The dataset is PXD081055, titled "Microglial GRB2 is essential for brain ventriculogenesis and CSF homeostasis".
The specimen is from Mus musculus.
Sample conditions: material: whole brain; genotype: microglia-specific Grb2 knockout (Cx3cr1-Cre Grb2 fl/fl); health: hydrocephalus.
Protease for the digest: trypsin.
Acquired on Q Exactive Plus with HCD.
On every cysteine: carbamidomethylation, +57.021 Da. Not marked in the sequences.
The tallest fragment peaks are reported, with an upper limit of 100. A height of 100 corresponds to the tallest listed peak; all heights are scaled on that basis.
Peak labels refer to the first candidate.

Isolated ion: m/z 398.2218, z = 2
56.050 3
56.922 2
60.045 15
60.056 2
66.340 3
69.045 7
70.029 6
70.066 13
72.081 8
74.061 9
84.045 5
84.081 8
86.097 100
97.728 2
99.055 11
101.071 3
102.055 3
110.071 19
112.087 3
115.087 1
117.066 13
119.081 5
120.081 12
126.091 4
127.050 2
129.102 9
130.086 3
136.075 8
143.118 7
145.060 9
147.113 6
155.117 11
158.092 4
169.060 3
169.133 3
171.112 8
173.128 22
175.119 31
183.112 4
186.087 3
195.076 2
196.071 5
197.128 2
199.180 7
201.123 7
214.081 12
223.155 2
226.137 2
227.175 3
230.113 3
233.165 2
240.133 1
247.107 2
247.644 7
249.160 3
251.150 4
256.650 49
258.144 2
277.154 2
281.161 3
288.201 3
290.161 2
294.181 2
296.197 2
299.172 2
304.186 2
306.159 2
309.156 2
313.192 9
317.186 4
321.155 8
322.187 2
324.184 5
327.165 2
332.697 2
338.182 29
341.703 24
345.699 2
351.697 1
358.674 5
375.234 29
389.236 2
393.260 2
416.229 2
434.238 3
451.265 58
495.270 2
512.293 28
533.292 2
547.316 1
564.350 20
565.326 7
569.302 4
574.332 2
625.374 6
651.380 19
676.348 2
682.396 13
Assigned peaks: immonium S at 60.045, immonium L/I at 86.097, immonium R-NH3 at 112.087, a2 at 117.066, b2-H2O at 127.050, immonium Y at 136.075, b2 at 145.060, y1-NH3 at 158.092, y1 at 175.119, b3-H2O at 214.081, y5-H2O++ at 317.186, y2-NH3 at 321.155, b4-H2O at 327.165, y2 at 338.182, y3-NH3 at 434.238, y3 at 451.265, y4 at 564.350, y5 at 651.380
Top hit: GSSLLYR
Estimated confidence: firm, 99%
Could also be: none found
PTMs: none
Theoretical neutral mass: 794.4287 Da
Cleavages seen: 5 of 6
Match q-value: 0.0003
Measured neutral mass: 794.429 Da
Stretches of unproven order: G1-S2